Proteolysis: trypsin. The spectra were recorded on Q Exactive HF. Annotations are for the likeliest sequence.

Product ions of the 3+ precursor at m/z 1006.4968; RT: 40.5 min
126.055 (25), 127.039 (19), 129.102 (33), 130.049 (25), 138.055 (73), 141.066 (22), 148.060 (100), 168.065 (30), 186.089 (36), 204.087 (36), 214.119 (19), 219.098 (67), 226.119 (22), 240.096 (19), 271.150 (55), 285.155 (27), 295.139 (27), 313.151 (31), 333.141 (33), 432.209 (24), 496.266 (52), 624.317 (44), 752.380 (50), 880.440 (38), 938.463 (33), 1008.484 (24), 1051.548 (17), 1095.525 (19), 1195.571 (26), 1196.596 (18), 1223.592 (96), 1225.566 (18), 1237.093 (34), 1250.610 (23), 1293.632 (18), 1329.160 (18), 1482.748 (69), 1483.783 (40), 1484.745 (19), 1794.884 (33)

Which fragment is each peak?
y1 (148.060), y2 (219.098), y4 (333.141), y5 (432.209), y14 (1482.748), y17 (1794.884), b2 (271.150), b4 (496.266), b5 (624.317), b6 (752.380), b7 (880.440), b8 (1008.484), b9 (1095.525), b10 (1223.592), b21^2 (1237.093), b22^2 (1293.632), y1-H2O (130.049), int(VGG) (214.119), int(PQ) (226.119), int(VGGA) (285.155), int(SQP-H2O) (295.139), int(SQP) (313.151)

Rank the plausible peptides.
{"RNPQQQQQSQPSQPQQAREVELVGGAE": "99%"}

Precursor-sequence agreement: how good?
We calculate m/z 1006.4976, so the error is -0.8 ppm.

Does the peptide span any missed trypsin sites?
The number of missed sites is 2: after R1 and R18.

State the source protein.
Eukaryotic translation initiation factor 3 subunit M (AFUA_7G03980, Q4WG69, Aspergillus fumigatus), residues 442 to 468 (not unique: other genes encoding it, 5).